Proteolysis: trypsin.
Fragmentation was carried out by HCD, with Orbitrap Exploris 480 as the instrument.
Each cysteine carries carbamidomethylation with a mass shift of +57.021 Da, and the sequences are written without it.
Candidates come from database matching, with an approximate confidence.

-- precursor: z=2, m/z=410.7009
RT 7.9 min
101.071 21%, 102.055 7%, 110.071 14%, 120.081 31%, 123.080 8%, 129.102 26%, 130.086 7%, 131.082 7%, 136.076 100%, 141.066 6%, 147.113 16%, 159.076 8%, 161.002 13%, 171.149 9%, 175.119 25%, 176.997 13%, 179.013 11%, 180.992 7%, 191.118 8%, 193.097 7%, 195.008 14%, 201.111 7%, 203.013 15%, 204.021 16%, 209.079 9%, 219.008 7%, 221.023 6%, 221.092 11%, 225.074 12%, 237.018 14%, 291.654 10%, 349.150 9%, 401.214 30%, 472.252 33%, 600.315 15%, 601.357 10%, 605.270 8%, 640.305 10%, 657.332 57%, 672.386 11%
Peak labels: 175.119 y(1) +R | 401.214 y(3) +PQ(+0.98) | 472.252 y(4) +A | 600.315 y(5) +Q | 657.332 y(6) +G | 221.092 b(2) +YG | 349.150 b(3) +Q | 640.305 y(6)-NH3 | 193.097 a(2) | 101.071 imm(Q) | 136.076 imm(Y)
Assignment: YGQAPQ(+0.98)R
How sure: almost certain
Elemental formula: C35H53N11O12; Monoisotopic mass: 819.3875 Da; Cleavages seen: 5 of 6; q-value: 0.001; From protein: Z1 domain-containing protein (OHA16_21205, A0ABZ1U3W6); Protein positions: 487-493; Neutral mass: 819.387 Da